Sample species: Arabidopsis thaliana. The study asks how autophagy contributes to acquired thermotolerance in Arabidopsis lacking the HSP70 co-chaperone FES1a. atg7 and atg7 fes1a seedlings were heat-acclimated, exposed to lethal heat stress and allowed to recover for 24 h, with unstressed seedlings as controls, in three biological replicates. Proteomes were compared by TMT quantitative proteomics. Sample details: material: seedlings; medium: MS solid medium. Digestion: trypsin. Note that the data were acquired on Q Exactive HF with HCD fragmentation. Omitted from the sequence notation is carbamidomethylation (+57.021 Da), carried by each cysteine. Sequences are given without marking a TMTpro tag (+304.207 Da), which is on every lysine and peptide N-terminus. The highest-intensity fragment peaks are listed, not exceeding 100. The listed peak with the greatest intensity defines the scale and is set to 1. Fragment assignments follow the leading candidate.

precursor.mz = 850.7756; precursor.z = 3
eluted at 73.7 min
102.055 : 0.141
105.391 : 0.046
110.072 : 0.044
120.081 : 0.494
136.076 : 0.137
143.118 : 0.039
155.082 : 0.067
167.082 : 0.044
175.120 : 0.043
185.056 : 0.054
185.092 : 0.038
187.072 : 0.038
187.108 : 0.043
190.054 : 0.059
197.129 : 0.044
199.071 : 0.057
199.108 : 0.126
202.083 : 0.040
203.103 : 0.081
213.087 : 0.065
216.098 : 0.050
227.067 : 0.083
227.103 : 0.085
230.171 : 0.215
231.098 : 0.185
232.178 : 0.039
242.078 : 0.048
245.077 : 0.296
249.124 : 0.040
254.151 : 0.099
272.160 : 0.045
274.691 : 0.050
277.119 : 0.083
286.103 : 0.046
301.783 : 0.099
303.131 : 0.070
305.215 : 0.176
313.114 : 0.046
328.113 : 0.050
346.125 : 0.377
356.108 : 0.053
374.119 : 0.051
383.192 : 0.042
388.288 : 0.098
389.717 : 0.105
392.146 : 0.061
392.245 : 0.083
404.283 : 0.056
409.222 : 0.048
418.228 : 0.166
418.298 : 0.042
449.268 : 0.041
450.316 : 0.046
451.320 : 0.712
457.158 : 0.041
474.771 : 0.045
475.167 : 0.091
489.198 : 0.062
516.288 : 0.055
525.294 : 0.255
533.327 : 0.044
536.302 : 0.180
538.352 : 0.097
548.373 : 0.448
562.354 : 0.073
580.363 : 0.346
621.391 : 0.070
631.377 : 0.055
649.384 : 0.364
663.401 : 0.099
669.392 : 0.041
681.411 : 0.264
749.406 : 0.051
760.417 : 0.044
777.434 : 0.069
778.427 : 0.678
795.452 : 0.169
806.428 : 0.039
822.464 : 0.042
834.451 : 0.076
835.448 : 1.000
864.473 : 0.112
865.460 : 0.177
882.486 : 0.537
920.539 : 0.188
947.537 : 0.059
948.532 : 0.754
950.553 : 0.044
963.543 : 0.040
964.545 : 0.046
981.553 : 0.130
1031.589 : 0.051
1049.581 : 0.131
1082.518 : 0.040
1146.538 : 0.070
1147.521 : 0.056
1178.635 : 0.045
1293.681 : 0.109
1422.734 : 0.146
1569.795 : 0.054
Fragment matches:
451.320	y1
580.363	y2
681.411	y3
795.452	y4
882.486	y5
981.553	y6
392.245	b1
449.268	b2
536.302	b3
649.384	b4
778.427	b5
835.448	b6
948.532	b7
1049.581	b8
562.354	y2-18
663.401	y3-18
389.717	y4-17^2+
864.473	y5-18
865.460	y5-17
963.543	y6-18
631.377	b4-18
760.417	b5-18
621.391	a4
920.539	a7
187.072	EG internal
187.108	VS internal
202.083	SN internal
203.103	TE-28 internal
213.087	TE-18 internal
216.098	NT internal
227.067	ED-18 internal
231.098	TE internal
245.077	ED internal
249.124	EF-28 internal
254.151	GIT-18 internal
272.160	GIT internal
277.119	EF internal
303.131	SNT internal
328.113	TED-18 internal
346.125	TED internal
356.108	EDE-18 internal
374.119	EDE internal
392.146	DEF internal
475.167	TEDE internal
102.055	immonium E
120.081	immonium F
305.215	intact tag
964.545	y6-18 M+1
Best candidate: SGSLEGITEDEFVSNTEK
Assignment confidence: high
Not ruled out: n/a
Precursor error: +2.2 ppm | Explained intensity: 70% | Cleavages seen: 14 of 17 | Measured neutral mass: 2549.305 Da | Stretches of unproven order: E9-F12